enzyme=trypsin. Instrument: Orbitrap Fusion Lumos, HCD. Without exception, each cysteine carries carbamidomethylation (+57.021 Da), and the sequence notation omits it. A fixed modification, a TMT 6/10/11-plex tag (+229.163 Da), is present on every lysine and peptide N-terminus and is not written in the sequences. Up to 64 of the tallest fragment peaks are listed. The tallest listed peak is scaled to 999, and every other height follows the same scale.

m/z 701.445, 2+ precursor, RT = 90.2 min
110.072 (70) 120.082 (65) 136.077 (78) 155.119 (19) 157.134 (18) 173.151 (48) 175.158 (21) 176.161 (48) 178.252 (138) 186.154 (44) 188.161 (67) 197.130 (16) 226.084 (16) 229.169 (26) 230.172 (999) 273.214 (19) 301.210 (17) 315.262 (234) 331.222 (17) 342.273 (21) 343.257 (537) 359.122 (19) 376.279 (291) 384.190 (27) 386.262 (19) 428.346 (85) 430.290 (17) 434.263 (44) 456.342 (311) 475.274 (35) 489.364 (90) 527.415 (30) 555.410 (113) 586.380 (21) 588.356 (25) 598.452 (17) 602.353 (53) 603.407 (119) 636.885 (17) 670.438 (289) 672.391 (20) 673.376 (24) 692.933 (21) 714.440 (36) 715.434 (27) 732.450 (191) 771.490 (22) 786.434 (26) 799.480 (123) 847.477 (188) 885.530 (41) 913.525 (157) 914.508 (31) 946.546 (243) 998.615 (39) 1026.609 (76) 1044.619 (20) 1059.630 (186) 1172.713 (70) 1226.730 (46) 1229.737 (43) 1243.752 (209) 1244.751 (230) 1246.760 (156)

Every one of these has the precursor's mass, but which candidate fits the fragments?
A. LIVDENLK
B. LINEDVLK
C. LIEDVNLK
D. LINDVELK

A, LIVDENLK. b and y ions matched in the spectrum: 14 for A, 8 for B, 10 for C and 8 for D.

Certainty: near certain, 99%
Peak identities: 376.279 y1, 489.364 y2, 603.407 y3, 732.450 y4, 847.477 y5, 946.546 y6, 1059.630 y7, 343.257 b1, 456.342 b2, 555.410 b3, 670.438 b4, 799.480 b5, 913.525 b6, 1026.609 b7, 586.380 y3-NH3, 714.440 y4-H2O, 315.262 a1, 428.346 a2, 527.415 a3, 771.490 a5, 885.530 a6, 998.615 a7, 692.933 parent-NH3^2, 359.122 int. DEN, 230.172 whole tag